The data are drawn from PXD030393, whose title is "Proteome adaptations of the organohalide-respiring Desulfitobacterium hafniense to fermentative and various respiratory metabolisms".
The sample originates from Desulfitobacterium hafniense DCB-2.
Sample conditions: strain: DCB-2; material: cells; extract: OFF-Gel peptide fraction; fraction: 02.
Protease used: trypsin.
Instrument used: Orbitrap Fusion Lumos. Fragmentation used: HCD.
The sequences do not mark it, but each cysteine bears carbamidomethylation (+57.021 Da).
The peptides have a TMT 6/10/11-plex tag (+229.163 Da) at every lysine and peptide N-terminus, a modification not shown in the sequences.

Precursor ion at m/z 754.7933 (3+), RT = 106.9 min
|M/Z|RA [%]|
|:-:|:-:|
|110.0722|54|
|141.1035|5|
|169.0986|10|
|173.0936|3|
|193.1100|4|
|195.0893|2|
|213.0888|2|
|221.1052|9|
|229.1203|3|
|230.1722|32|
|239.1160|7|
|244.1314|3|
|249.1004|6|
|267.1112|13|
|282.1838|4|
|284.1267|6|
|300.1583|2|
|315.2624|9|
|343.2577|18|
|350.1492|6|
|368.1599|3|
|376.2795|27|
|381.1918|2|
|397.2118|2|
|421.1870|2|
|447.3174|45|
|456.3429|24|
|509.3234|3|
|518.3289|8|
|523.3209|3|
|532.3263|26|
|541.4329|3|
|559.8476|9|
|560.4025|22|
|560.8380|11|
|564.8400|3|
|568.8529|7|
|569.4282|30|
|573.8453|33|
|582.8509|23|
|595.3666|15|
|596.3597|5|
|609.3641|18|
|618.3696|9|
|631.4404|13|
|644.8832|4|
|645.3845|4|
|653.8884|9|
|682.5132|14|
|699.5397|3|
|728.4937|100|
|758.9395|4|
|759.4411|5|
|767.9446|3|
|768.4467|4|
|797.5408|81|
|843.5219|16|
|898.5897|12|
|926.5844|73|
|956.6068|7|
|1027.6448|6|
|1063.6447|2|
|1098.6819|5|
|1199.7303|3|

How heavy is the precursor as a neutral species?
2261.358 Da, which is the difference m/z − 1.00728 multiplied by 3.

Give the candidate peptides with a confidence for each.
ILLLDEHTAALDPAIAK
Assignment confidence: high, 99%
Lower-ranked matches: none found

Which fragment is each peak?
{"110.0722": "imm H", "141.1035": "internal-PA-CO", "169.0986": "internal-PA", "173.0936": "internal-TA", "213.0888": "internal-DP", "221.1052": "internal-HT-H2O", "229.1203": "internal-LD", "230.1722": "whole tag", "239.1160": "internal-HT", "244.1314": "internal-TAA", "249.1004": "internal-EH-H2O", "267.1112": "internal-EH", "282.1838": "internal-PAI", "284.1267": "internal-DPA", "300.1583": "internal-ALD", "315.2624": "a1", "343.2577": "b1", "350.1492": "internal-EHT-H2O", "368.1599": "internal-EHT", "376.2795": "y1", "381.1918": "internal-HTAA", "397.2118": "internal-ALDP", "447.3174": "y2", "456.3429": "b2", "523.3209": "b7-H2O++", "532.3263": "b7++", "541.4329": "a3", "560.4025": "y3", "569.4282": "b3", "573.8453": "b8-H2O++", "582.8509": "b8++", "609.3641": "b9-H2O++", "618.3696": "b9++", "631.4404": "y4", "644.8832": "b10-H2O++", "645.3845": "b10-H2O++ iso1", "653.8884": "b10++", "682.5132": "b4", "728.4937": "y5", "758.9395": "b12-H2O++", "759.4411": "b12-H2O++ iso1", "767.9446": "b12++", "768.4467": "b12++ iso1", "797.5408": "b5", "843.5219": "y6", "898.5897": "a6", "926.5844": "b6", "956.6068": "y7", "1027.6448": "y8", "1063.6447": "b7", "1098.6819": "y9", "1199.7303": "y10"}